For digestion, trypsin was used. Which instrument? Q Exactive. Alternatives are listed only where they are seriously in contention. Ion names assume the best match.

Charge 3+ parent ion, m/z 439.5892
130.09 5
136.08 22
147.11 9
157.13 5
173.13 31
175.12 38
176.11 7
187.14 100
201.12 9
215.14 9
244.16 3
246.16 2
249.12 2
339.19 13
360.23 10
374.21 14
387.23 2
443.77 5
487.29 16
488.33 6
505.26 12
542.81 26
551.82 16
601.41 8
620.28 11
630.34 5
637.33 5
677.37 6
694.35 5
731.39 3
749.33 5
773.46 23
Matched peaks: 175.12 y_1 | 360.23 y_3 | 488.33 y_4 | 601.41 y_5 | 773.46 y_7 | 387.23 y_7^2+ | 443.77 y_8^2+ | 487.29 y_9^2+ | 551.82 y_10^2+ | 215.14 b_2 | 542.81 y_10-H2O^2+ | 187.14 a_2 | 173.13 int. SL-CO | 201.12 int. SL
Ranked matches:
1) TIESLGDLKGKR 99%
Modified residues: none | Molecular formula: C56H101N17O19 | Monoisotopic mass: 1315.7460 Da | Precursor error: -0.1 ppm | Share of listed intensity explained: 69% | Cleavages seen: 8 of 11 | Neutral mass: 1315.746 Da